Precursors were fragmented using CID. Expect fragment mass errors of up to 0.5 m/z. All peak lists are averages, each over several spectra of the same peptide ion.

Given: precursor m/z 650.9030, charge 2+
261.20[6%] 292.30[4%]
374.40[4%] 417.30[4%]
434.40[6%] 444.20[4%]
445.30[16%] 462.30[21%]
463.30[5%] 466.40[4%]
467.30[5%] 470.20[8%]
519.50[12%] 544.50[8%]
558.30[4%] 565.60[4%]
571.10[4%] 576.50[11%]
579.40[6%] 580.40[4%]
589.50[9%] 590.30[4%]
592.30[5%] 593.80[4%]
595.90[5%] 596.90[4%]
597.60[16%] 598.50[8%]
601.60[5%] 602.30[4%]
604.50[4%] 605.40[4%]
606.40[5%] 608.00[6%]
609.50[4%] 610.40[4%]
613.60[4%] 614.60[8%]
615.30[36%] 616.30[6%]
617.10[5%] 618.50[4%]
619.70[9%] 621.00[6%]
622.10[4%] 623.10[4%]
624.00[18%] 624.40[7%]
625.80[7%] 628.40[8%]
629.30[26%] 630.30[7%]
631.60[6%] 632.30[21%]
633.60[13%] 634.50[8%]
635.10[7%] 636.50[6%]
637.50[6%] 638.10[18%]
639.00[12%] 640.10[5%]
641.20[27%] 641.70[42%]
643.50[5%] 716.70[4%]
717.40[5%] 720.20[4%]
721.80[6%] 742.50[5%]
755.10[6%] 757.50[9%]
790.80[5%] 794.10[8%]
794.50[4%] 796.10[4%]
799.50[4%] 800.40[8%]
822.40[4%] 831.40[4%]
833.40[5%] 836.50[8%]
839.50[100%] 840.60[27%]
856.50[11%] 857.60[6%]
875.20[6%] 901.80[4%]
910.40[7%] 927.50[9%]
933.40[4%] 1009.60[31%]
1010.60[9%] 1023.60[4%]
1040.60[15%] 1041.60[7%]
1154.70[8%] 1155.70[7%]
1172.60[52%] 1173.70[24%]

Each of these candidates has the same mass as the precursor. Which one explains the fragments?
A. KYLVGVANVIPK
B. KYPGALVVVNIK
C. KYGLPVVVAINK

C: KYGLPVVVAINK. Matched b and y ions stand at 5 for A, 8 for B and 16 for C.

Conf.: 99%
Peak labels: {"261.20": "y2", "742.50": "y7", "839.50": "y8", "1009.60": "y10", "1172.60": "y11", "462.30": "b4", "757.50": "b7", "856.50": "b8", "927.50": "b9", "1040.60": "b10", "1154.70": "b11", "444.20": "b4-H2O", "1023.60": "b10-NH3", "445.30": "y4 or b4-NH3", "641.70": "parent-H2O(2+)", "463.30": "b4 iso1", "840.60": "y8 iso1", "857.60": "b8 iso1", "1010.60": "y10 iso1", "1041.60": "b10 iso1", "1173.70": "y11 iso1"}